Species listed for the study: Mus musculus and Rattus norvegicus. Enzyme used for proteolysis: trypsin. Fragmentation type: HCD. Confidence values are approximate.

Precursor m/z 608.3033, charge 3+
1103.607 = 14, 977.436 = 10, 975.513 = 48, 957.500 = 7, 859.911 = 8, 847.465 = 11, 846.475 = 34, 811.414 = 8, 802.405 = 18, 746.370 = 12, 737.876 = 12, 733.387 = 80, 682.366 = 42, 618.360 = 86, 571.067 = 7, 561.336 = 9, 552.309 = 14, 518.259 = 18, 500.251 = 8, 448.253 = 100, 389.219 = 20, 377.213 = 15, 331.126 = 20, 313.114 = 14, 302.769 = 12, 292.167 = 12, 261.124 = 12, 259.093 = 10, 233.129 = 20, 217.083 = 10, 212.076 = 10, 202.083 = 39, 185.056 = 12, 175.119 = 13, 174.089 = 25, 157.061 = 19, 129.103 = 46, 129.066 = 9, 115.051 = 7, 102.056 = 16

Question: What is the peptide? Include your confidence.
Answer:
#1 NSEEPYKEIDGIATTR (99%)

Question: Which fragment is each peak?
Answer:
| m/z | ion |
|---|---|
| 102.056 | imm(E) |
| 174.089 | a_2 |
| 175.119 | y_1 |
| 185.056 | b_2-NH3 |
| 202.083 | b_2 |
| 217.083 | int. SE |
| 233.129 | int. PY-CO |
| 259.093 | int. EE |
| 261.124 | int. PY |
| 292.167 | int. YK |
| 313.114 | b_3-H2O |
| 331.126 | b_3 |
| 377.213 | y_3 |
| 389.219 | int. PYK |
| 448.253 | y_4 |
| 518.259 | int. EPYK |
| 552.309 | y_10(2+) |
| 561.336 | y_5 |
| 618.360 | y_6 |
| 682.366 | y_12(2+) |
| 733.387 | y_7 |
| 746.370 | int. PYKEID |
| 802.405 | y_14-H2O(2+) |
| 811.414 | y_14(2+) |
| 846.475 | y_8 |
| 957.500 | y_9-H2O |
| 975.513 | y_9 |
| 1103.607 | y_10 |